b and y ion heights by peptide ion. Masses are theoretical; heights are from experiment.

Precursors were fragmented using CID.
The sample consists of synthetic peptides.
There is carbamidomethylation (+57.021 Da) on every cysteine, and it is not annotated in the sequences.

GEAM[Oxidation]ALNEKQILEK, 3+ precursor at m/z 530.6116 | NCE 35
[187.0713, 3] = b2
[195.1234, 1] = y3^2+
[258.1085, 11] = b3
[276.1554, 28] = y2
[315.6947, 6] = y5^2+
[389.2395, 40] = y3
[405.1439, 1] = b4
[444.2635, 4] = y7^2+
[476.1810, 3] = b5
[480.7264, 60] = b9^2+
[501.2849, 4] = y8^2+
[502.3235, 38] = y4
[544.7557, 18] = b10^2+
[557.8270, 6] = y9^2+
[589.2650, 14] = b6
[593.3455, 24] = y10^2+
[601.2977, 50] = b11^2+
[630.3821, 41] = y5
[657.8397, 42] = b12^2+
[666.8632, 3] = y11^2+
[702.3818, 7] = y12^2+
[703.3079, 4] = b7
[722.3610, 100] = b13^2+
[832.3505, 8] = b8
[960.4455, 3] = b9
[1088.5040, 1] = b10
[1201.5881, 1] = b11

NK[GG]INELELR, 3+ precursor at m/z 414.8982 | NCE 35
[175.1190, 10] = y1
[235.6397, 19] = b3^2+
[265.6685, 8] = y4^2+
[288.2030, 42] = y2
[292.6612, 1] = b4^2+
[330.1898, 2] = y5^2+
[357.1881, 33] = b2
[387.2112, 11] = y6^2+
[417.2456, 2] = y3
[443.7533, 28] = y7^2+
[470.2722, 8] = b3
[478.2458, 7] = b7^2+
[530.3297, 19] = y4
[534.7878, 2] = b8^2+
[564.8222, 100] = y8^2+
[584.3151, 4] = b4
[659.3723, 3] = y5
[713.3577, 19] = b5
[773.4152, 1] = y6

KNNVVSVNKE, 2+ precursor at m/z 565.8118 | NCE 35
[243.1452, 37] = b2
[276.1554, 22] = y2
[390.1983, 41] = y3
[428.2378, 7] = b8^2+
[456.2565, 46] = b4
[489.2667, 22] = y4
[501.7644, 41] = y9^2+
[555.3250, 80] = b5
[576.2988, 61] = y5
[642.3569, 17] = b6
[675.3672, 76] = y6
[741.4254, 54] = b7
[774.4356, 15] = y7
[855.4683, 59] = b8
[888.4785, 27] = y8
[983.5632, 15] = b9
[1002.5214, 100] = y9

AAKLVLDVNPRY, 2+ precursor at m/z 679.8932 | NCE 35
[271.1765, 6] = b3
[338.1823, 2] = y2
[356.2236, 1] = b7^2+
[384.2605, 32] = b4
[435.2350, 28] = y3
[438.7323, 3] = y7^2+
[483.3289, 40] = b5
[511.3057, 2] = b10^2+
[544.8086, 2] = y9^2+
[549.2780, 35] = y4
[589.3562, 18] = b11^2+
[596.4130, 30] = b6
[608.8561, 33] = y10^2+
[644.3746, 9] = y11^2+
[648.3464, 57] = y5
[711.4399, 20] = b7
[763.3734, 55] = y6
[810.5084, 19] = b8
[876.4574, 100] = y7
[924.5513, 17] = b9
[975.5258, 80] = y8
[1088.6099, 36] = y9

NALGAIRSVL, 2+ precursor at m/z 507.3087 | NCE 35
[186.0873, 5] = b2
[231.1703, 1] = y2
[299.1714, 23] = b3
[318.2024, 2] = y3
[348.7112, 2] = b7^2+
[356.1928, 5] = b4
[392.2272, 3] = b8^2+
[414.7687, 10] = y8^2+
[427.2299, 50] = b5
[441.7614, 100] = b9^2+
[450.2873, 7] = y9^2+
[474.3035, 14] = y4
[540.3140, 7] = b6
[587.3875, 20] = y5
[658.4246, 8] = y6
[696.4152, 8] = b7
[715.4461, 60] = y7
[783.4471, 5] = b8
[828.5302, 19] = y8
[882.5156, 17] = b9

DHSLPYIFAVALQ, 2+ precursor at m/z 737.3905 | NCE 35
[260.1605, 5] = y2
[331.1976, 8] = y3
[430.2660, 4] = y4
[453.2092, 4] = b4
[487.2425, 2] = b8^2+
[501.3031, 7] = y5
[522.7611, 9] = b9^2+
[550.2620, 2] = b5
[572.2953, 44] = b10^2+
[607.8138, 100] = b11^2+
[648.3715, 15] = y6
[664.3559, 61] = b12^2+
[679.8770, 14] = y12^2+
[713.3253, 8] = b6
[761.4556, 2] = y7
[826.4094, 16] = b7
[924.5189, 1] = y8
[973.4778, 13] = b8
[1021.5717, 7] = y9
[1044.5149, 10] = b9
[1143.5834, 31] = b10
[1214.6205, 23] = b11
[1327.7045, 23] = b12

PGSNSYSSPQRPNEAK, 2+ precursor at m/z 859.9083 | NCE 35
[347.1925, 2] = y3
[356.1565, 11] = b4
[443.1885, 8] = b5
[461.2354, 3] = y4
[558.2882, 37] = y5
[581.2678, 3] = b11^2+
[606.2518, 5] = b6
[629.7942, 5] = b12^2+
[638.8177, 3] = y11^2+
[682.3337, 8] = y12^2+
[686.8157, 12] = b13^2+
[693.2839, 9] = b7
[714.3893, 22] = y6
[739.3552, 9] = y13^2+
[751.3369, 57] = b14^2+
[780.3159, 9] = b8
[782.8712, 45] = y14^2+
[786.8555, 65] = b15^2+
[811.3819, 49] = y15^2+
[842.4479, 100] = y7
[877.3687, 5] = b9
[939.5007, 100] = y8
[1005.4272, 5] = b10
[1026.5327, 63] = y9
[1113.5647, 71] = y10
[1161.5283, 72] = b11
[1258.5811, 5] = b12
[1276.6281, 29] = y11
[1363.6600, 12] = y12
[1372.6240, 6] = b13
[1501.6666, 17] = b14
[1572.7037, 5] = b15

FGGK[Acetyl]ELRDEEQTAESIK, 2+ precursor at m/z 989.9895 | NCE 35
[347.2289, 36] = y3
[432.2242, 9] = b4
[473.2431, 6] = b8^2+
[476.2715, 19] = y4
[537.7643, 5] = b9^2+
[547.3086, 23] = y5
[561.2667, 9] = b5
[575.2672, 4] = y10^2+
[602.2856, 12] = b10^2+
[648.3563, 27] = y6
[653.3177, 3] = y11^2+
[666.3149, 28] = b11^2+
[674.3508, 19] = b6
[709.8597, 12] = y12^2+
[716.8388, 32] = b12^2+
[752.3574, 23] = b13^2+
[774.3810, 16] = y13^2+
[776.4149, 32] = y7
[816.8787, 28] = b14^2+
[830.4519, 34] = b7
[859.4338, 12] = y14^2+
[860.3947, 25] = b15^2+
[887.9445, 31] = y15^2+
[905.4575, 34] = y8
[916.4553, 10] = y16^2+
[945.4789, 87] = b8
[1034.5000, 36] = y9
[1074.5215, 57] = b9
[1149.5270, 27] = y10
[1203.5641, 100] = b10
[1305.6281, 12] = y11
[1331.6227, 61] = b11
[1418.7122, 15] = y12
[1432.6703, 32] = b12
[1503.7074, 37] = b13
[1547.7548, 4] = y13
[1632.7500, 64] = b14
[1719.7820, 14] = b15
[1832.8661, 13] = b16

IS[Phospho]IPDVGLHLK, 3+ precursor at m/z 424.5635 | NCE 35
[147.1128, 2] = y1
[255.6736, 1] = y4^2+
[260.1969, 3] = y2
[281.0897, 3] = b2
[284.1843, 7] = y5^2+
[333.7185, 100] = y6^2+
[391.2320, 1] = y7^2+
[394.1738, 4] = b3
[397.2558, 5] = y3
[439.7584, 51] = y8^2+
[491.2265, 1] = b4
[496.3004, 8] = y9^2+
[506.7468, 3] = b9^2+
[510.3398, 16] = y4
[563.2888, 1] = b10^2+
[567.3613, 23] = y5
[579.7996, 8] = y10^2+
[606.2535, 22] = b5
[666.4297, 2] = y6
[878.5094, 3] = y8

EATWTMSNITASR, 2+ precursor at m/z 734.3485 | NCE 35
[262.1510, 18] = y2
[302.1347, 7] = b3
[333.1881, 23] = y3
[434.2358, 64] = y4
[440.2213, 2] = y8^2+
[488.2140, 7] = b4
[547.3198, 20] = y5
[583.7848, 12] = y10^2+
[589.2617, 11] = b5
[634.3086, 39] = y11^2+
[661.3628, 29] = y6
[669.8271, 6] = y12^2+
[720.3021, 18] = b6
[748.3948, 83] = y7
[807.3342, 5] = b7
[879.4353, 71] = y8
[921.3771, 6] = b8
[980.4830, 100] = y9
[1034.4612, 23] = b9
[1135.5088, 17] = b10
[1166.5623, 30] = y10
[1206.5459, 10] = b11
[1267.6100, 6] = y11
[1293.5780, 5] = b12